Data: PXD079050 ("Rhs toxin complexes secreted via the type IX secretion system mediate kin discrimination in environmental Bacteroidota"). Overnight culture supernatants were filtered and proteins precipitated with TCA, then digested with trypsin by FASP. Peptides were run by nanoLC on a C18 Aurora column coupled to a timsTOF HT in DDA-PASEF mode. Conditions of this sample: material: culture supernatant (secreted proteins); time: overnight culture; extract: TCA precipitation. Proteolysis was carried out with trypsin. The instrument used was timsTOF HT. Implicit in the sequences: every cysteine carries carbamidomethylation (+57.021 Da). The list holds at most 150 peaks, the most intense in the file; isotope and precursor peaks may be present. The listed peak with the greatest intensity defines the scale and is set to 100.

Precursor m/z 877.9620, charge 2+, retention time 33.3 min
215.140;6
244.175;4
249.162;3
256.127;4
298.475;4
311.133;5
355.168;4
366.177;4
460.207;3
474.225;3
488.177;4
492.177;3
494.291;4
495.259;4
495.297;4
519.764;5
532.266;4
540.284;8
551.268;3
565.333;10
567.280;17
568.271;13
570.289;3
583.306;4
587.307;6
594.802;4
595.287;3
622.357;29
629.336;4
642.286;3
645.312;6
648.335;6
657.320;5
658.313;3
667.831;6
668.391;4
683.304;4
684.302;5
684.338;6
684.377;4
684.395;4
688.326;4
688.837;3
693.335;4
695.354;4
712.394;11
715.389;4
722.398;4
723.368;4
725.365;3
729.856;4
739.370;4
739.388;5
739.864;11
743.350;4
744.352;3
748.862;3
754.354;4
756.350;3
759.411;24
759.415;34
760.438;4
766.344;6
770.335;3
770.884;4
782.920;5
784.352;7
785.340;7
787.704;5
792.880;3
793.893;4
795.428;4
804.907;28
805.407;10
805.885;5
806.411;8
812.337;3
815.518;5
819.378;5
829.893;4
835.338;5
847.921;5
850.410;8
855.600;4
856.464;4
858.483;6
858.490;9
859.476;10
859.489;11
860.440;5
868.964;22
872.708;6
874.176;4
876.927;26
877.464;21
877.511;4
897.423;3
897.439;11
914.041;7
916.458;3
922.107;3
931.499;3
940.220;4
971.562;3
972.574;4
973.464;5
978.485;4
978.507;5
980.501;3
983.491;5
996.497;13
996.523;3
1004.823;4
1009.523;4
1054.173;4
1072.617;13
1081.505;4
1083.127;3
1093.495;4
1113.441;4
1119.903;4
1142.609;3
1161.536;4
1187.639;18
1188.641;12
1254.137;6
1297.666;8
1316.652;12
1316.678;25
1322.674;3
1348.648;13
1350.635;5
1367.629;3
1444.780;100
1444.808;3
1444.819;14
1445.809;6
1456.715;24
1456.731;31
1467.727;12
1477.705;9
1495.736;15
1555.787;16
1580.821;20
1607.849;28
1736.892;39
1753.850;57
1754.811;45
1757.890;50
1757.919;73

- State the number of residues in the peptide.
  It contains 14 residues.

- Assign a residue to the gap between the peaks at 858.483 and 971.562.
  Observed 113.079, residue mass 113.084, matched to leucine or isoleucine (L/I).

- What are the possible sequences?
  1) FYKEN[Deamidated]TLVHQSFIK, probability 0.99

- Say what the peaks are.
  311.133,b2
494.291,y4
540.284,a4
567.280,b9++
568.271,b4
622.357,y5
683.304,b5
739.370,b12-H2O++
739.864,b12-NH3++
759.415,y6
766.344,b6-H2O
784.352,b6
795.428,y13-H2O++
804.907,b13++
805.407,b13++ M+1
858.483,y7
868.964,prec-H2O++
897.439,b7
971.562,y8
972.574,y8 M+1
978.485,b8-H2O
996.497,b8
1072.617,y9
1187.639,y10
1188.641,y10 M+1
1316.678,y11
1348.648,b11
1444.780,y12
1467.727,a12
1477.705,b12-H2O
1495.736,b12
1607.849,y13

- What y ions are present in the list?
  y4, y5, y6, y7, y8, y9, y10, y11, y12 and y13.

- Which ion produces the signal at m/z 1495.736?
  m/z: 1495.736 | Ion: b12 | Description: the first 12 residues (FYKENTLVHQSF), charge 1+